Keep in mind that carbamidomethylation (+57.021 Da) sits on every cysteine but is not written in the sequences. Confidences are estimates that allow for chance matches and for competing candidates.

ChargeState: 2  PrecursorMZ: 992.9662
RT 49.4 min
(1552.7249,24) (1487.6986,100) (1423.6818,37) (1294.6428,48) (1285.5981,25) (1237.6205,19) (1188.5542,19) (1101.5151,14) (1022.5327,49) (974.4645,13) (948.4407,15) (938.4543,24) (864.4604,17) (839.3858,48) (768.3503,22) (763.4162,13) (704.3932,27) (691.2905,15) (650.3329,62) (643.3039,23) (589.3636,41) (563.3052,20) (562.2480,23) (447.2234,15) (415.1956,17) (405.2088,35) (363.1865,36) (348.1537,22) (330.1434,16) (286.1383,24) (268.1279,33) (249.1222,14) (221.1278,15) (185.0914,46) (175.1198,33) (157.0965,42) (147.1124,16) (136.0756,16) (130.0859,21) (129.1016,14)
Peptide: SPTFEEGSQGTTISSLSEK
Probability: 0.99
Modified residues: none
Intensity explained: 56%
Bond coverage: 13 of 18
Protein's organism: Mus musculus
Peak annotations:
y1-H2O 129.10
y1-NH3 130.09
y1 147.11
a2 157.10
b2 185.09
int TF-CO 221.13
int TF 249.12
b3-H2O 268.13
b3 286.14
y3 363.19
b4-H2O 415.20
b5 562.25
y5 563.31
y6 650.33
b6 691.29
y7 763.42
y15-NH3++ 768.35
y8 864.46
y10 1022.53
y12 1237.62
y13 1294.64
y14 1423.68
y15 1552.72

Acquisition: The material is from Mus musculus. Recorded for this sample: material: male germ cells; fraction: fraction 1. The protease used was trypsin. Spectra were acquired by HCD fragmentation; the instrument was Q Exactive HF.